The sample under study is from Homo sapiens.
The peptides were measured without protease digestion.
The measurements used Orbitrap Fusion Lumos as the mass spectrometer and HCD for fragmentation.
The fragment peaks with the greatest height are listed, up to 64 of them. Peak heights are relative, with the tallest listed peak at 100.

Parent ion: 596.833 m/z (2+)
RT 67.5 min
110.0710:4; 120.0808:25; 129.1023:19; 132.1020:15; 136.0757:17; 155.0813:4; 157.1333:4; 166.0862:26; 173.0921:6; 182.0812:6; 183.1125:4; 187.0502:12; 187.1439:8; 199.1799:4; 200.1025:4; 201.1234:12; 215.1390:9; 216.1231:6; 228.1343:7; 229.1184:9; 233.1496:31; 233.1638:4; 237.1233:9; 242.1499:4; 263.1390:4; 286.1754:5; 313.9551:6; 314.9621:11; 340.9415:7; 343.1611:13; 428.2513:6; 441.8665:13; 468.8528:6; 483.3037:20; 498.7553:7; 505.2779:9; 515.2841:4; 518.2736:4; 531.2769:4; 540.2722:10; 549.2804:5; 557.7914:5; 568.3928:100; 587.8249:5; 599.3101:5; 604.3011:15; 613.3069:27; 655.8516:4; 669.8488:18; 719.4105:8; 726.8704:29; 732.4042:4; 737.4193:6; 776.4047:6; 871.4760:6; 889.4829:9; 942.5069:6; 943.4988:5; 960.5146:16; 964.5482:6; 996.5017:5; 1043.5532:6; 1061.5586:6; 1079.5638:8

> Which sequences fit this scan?
LDNLKGTFATL, 99%

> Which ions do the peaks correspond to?
120.0808 imm. F, 132.1020 y1, 201.1234 a2, 215.1390 y2-H2O, 229.1184 b2, 233.1496 y2, 286.1754 y3-H2O, 343.1611 b3, 587.8249 p-H2O(2+), 719.4105 y7-H2O, 737.4193 y7, 889.4829 b8, 942.5069 b9-H2O, 960.5146 b9, 964.5482 y9, 1043.5532 b10-H2O, 1061.5586 b10, 1079.5638 y10

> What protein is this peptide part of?
Hemoglobin subunit beta (HBB, P68871), residues 79 to 89.

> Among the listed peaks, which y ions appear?
y1, y2, y7, y9 and y10.

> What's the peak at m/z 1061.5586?
mz=1061.5586; ion=b10; description=the first 10 residues (LDNLKGTFAT), charge 1+

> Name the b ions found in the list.
b2, b3, b8, b9 and b10.